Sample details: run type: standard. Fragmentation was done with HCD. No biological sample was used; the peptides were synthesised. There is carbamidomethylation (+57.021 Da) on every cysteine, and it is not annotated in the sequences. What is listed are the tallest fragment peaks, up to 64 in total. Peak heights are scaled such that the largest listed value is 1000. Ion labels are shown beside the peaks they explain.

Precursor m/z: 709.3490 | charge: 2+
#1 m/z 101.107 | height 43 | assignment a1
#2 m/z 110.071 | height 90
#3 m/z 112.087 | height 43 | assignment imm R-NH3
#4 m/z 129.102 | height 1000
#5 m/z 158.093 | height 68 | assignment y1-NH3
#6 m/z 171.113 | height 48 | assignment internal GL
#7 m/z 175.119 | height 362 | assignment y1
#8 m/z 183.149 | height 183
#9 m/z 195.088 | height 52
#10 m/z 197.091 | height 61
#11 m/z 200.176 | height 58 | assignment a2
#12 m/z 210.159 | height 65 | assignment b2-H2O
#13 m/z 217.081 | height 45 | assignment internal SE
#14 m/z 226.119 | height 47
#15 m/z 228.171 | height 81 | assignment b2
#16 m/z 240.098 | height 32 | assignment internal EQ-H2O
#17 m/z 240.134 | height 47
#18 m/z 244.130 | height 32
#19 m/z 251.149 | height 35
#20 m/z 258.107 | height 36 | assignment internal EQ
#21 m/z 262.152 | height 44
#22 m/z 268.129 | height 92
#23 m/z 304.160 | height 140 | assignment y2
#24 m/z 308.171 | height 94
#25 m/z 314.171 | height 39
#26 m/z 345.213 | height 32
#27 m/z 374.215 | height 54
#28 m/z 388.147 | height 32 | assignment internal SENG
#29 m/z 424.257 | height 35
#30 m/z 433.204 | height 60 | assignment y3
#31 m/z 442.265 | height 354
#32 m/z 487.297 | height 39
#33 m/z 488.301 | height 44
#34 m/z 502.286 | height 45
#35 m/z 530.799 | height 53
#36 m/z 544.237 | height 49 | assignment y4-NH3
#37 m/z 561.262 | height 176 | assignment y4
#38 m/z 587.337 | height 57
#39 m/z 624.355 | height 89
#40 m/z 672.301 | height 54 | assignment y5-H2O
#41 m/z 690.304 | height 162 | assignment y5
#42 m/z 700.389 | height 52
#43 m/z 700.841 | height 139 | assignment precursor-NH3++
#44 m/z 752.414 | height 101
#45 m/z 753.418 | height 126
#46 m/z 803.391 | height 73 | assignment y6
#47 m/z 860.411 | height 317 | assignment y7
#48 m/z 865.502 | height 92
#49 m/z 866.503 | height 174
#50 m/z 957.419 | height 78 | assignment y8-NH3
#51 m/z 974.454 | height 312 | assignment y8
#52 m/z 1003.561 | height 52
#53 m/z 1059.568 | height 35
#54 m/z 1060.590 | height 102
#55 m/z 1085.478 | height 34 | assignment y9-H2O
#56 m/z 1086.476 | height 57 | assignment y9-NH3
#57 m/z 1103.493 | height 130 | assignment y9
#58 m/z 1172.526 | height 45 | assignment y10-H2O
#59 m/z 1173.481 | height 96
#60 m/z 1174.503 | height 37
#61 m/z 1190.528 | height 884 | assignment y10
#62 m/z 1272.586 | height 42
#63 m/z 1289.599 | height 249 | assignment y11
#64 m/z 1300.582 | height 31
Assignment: KVSENGLEQEER (confidence 0.99)
Precursor neutral mass: 1416.683 Da; Order not shown by the fragments: none